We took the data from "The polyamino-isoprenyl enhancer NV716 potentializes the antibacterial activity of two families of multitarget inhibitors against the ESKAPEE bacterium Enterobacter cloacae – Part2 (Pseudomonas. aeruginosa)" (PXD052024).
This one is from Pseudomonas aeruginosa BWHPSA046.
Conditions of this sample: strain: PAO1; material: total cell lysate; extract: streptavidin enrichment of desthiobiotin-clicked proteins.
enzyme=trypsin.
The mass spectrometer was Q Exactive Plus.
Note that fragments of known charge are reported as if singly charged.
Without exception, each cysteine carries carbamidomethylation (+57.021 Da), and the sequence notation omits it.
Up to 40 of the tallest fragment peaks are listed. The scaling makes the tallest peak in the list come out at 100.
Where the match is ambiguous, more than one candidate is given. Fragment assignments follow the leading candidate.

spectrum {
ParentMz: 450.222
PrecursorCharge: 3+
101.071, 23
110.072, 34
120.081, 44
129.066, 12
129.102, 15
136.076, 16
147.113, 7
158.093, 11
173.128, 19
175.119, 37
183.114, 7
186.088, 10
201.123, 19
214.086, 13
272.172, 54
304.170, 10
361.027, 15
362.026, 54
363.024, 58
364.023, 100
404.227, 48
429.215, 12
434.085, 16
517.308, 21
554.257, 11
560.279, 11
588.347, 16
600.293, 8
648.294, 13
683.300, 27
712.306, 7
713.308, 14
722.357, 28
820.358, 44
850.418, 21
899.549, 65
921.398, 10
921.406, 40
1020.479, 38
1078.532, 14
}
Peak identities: {"y1": 175.12, "y4": 554.26, "y5": 683.30, "y6": 820.36, "y7": 921.41, "y8": 1020.48, "y9++": 560.28, "b2": 129.07, "y1-NH3": 158.09, "a2": 101.07, "imm H": 110.07, "imm Y": 136.08}
Top candidate: GATVVTHEESYR
Assignment confidence: 0.99
PTMs: none | Elemental formula: C57H89N17O21 | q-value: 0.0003 | From protein: D-hydantoinase/dihydropyrimidinase (dht, Q9I676) | Protein positions: 7-18 | Observed mass: 1347.644 Da | Order taken from the database: G1-A2, E9-Y11